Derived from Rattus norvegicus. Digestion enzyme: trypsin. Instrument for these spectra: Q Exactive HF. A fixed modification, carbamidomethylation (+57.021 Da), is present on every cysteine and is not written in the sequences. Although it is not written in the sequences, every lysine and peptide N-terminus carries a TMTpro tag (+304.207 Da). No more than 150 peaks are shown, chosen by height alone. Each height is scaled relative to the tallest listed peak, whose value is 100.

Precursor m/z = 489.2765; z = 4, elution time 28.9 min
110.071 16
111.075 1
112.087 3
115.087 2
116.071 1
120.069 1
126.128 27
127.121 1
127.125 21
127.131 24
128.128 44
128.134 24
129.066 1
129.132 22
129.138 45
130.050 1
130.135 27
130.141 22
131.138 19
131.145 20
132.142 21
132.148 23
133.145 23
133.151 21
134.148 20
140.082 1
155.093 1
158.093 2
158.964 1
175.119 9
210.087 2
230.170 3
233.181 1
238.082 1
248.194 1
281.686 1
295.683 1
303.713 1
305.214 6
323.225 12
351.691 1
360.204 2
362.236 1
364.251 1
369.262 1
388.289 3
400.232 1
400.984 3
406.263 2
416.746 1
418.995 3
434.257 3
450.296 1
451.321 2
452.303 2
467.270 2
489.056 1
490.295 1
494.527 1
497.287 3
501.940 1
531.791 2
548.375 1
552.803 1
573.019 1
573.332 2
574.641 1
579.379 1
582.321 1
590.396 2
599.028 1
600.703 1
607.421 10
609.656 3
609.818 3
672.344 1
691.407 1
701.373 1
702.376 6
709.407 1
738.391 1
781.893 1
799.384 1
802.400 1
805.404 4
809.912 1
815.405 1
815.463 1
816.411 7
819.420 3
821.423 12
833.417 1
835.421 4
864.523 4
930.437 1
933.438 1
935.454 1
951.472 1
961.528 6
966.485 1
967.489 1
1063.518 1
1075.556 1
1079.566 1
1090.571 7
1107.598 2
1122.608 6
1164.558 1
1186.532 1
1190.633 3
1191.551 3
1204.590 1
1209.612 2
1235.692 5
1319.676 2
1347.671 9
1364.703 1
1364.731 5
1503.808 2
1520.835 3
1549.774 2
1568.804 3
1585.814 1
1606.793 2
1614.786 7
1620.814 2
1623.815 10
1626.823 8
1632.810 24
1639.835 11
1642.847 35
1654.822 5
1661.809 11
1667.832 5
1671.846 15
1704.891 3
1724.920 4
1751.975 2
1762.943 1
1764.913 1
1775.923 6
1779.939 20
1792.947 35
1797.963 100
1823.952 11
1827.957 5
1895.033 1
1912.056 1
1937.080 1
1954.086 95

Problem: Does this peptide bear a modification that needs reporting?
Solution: Nope.

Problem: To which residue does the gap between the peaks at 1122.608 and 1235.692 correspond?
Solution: Gap of 113.084 observed, consistent with residue mass 113.084 for leucine or isoleucine (L/I).

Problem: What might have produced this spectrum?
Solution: ERELEEQEKR - 99%

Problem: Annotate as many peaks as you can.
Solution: prec (1954.09); tag reporter (129.14); tag reporter (128.13); tag reporter (126.13); tag reporter (130.14); tag reporter (128.13); tag reporter (127.13); tag reporter (132.15); tag reporter (133.15); tag reporter (129.13); tag reporter (130.14); tag reporter (127.13); tag reporter (132.14); tag reporter (133.15); tag reporter (134.15); tag reporter (131.15); tag reporter (131.14); y2 (607.42); y1 (175.12); b8 (1347.67); b6 (1090.57); whole tag (305.21); y6 (1122.61); b5 (961.53); b3-17 (702.38); y8 (1364.73); y7 (1235.69); y4 (864.52); y5(2+) (497.29); b7(2+) (609.82); y9 (1520.84); immonium R-17 (112.09); b1 (434.26); a8 (1319.68); y2-17 (590.40); y9-17 (1503.81); y1-17 (158.09); b2-17 (573.33); b3(2+) (360.20); a1 (406.26); b2(2+) (295.68); b9-17 (1762.94); a3 (691.41); y6-18(2+) (552.80); b4(2+) (416.75); b3-17(2+) (351.69); b4-17 (815.46); tag reporter (127.12)

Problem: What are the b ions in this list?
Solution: b1, b2, b3, b4, b5, b6, b7 and b8.

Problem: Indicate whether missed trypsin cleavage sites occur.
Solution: After R2 and K9; 2 in total.

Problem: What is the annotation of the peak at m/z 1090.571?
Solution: For m/z 1090.571, the assignment is b6: the first 6 residues (ERELEE), charge 1+.

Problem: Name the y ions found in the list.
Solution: y1, y2, y4, y5, y6, y7, y8 and y9.